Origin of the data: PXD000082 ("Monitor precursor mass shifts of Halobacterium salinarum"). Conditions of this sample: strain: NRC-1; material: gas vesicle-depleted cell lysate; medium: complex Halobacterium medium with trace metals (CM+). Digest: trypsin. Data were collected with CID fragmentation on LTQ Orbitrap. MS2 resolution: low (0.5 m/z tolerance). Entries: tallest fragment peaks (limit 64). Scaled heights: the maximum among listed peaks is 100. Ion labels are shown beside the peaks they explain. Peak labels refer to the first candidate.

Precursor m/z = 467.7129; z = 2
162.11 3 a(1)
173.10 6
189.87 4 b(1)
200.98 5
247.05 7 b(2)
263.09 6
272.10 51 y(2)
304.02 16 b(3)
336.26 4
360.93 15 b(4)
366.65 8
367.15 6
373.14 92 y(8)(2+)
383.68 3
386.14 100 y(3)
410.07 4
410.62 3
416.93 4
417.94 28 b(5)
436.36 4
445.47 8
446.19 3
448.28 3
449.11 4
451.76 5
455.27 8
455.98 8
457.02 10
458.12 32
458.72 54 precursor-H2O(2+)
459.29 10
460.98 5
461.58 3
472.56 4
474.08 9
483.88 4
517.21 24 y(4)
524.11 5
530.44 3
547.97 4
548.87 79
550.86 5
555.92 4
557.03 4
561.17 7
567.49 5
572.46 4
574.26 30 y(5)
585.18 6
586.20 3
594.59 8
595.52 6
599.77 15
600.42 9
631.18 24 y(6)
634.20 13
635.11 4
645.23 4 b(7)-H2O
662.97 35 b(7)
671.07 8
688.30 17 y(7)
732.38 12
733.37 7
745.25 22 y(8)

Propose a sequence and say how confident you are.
{"[+42.0106]-FGGGGMNPR": "secure, 99%"}